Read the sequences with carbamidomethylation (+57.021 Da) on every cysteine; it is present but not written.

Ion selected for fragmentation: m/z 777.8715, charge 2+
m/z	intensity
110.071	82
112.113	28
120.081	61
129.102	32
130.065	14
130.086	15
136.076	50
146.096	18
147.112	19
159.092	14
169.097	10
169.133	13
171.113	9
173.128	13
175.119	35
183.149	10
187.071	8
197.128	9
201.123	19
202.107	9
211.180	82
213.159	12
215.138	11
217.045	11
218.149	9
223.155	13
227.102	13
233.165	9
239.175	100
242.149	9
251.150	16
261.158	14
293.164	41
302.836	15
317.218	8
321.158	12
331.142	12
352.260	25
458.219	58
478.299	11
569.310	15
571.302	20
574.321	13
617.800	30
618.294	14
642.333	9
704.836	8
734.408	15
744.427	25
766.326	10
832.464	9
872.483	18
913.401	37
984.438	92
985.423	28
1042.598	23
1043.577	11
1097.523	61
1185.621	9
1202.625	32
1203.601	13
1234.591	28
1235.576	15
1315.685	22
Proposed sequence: (+26)-FFHLAFEEEFGR
Chance of being right: 0.70
Observed mass: 1553.728 Da
Fragment annotation: imm H 110.071, imm F 120.081, a1 146.096, y1 175.119, a2 293.164, b2 321.158, b3 458.219, b4 571.302, y10++ 617.800, b5 642.333, y6 766.326, y7 913.401, y8 984.438, y9 1097.523, y10 1234.591

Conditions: The sample was taken from Mus musculus. Peptides were generated by digestion with trypsin. Fragmentation type: HCD.